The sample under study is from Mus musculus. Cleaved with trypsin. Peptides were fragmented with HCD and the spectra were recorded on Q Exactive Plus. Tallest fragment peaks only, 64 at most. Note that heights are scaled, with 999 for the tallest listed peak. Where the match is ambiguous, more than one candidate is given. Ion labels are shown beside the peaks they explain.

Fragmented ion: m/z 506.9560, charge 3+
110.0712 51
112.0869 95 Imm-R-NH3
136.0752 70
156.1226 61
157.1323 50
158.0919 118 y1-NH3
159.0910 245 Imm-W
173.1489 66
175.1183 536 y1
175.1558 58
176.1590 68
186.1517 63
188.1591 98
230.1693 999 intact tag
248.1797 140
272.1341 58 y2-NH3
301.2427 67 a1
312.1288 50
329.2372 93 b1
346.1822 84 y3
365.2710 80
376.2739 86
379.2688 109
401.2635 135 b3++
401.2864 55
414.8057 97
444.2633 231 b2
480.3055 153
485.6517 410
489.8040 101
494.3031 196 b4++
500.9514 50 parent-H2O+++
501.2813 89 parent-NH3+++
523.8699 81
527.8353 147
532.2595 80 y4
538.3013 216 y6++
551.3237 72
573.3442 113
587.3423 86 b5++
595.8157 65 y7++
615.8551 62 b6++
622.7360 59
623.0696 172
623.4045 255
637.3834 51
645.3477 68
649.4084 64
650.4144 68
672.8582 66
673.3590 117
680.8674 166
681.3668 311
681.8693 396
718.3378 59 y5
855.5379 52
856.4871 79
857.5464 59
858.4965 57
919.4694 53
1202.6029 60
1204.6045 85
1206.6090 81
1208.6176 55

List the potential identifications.
[TMT6plex]-VDK[TMT6plex]WWGNR, confident

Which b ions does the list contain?
b1, b2, b3, b4, b5 and b6.

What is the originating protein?
Large ribosomal subunit protein uL6 (Rpl9, P51410), residues 57 to 64; the same sequence is also encoded elsewhere (other genes: 1).

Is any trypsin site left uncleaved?
1, namely after K3.

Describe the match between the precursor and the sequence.
The calculated m/z comes out at 506.9576, for an error of -3.1 ppm.